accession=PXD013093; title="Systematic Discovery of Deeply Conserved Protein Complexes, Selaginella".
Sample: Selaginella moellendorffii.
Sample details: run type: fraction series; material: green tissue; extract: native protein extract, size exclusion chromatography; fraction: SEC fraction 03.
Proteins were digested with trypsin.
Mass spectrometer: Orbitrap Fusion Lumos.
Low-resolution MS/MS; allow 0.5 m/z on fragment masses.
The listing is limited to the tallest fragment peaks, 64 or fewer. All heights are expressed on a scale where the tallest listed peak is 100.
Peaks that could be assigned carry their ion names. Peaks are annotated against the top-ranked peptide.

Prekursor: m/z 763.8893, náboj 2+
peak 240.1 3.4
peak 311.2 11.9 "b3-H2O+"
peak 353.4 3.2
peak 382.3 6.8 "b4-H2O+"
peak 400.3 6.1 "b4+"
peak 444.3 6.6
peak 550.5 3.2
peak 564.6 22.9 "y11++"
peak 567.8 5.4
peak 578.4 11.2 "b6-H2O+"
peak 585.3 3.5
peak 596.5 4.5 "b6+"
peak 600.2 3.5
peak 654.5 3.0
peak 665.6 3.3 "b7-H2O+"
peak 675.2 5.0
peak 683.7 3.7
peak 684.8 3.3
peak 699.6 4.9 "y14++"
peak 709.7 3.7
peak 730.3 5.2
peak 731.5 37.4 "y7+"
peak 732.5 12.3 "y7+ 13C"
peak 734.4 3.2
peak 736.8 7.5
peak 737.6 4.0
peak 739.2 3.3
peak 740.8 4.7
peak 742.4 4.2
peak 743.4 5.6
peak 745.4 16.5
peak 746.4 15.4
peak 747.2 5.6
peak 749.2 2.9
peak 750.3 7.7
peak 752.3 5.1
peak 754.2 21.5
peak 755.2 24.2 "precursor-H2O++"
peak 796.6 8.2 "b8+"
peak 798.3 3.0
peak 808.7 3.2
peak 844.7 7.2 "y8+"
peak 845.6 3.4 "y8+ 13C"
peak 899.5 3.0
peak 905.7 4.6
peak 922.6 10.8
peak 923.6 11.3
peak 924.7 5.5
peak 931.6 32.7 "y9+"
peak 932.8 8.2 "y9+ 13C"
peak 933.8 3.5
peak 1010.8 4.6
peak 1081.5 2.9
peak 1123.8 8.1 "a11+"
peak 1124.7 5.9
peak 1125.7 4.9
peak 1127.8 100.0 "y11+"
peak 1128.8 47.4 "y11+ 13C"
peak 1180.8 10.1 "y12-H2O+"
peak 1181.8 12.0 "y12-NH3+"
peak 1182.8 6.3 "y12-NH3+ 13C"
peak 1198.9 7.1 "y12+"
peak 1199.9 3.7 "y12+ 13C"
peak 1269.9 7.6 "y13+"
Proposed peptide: EQAAPVSLPEETGAK (very strong, 99%)
PTMs: none
Formula: C65H107N17O25
Explained intensity: 65%
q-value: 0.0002
From protein: Uncharacterized protein (SELMODRAFT_443333, D8S0I6)
Taxon: Selaginella moellendorffii
Residues the ladder does not order: P5-V6, P9-K15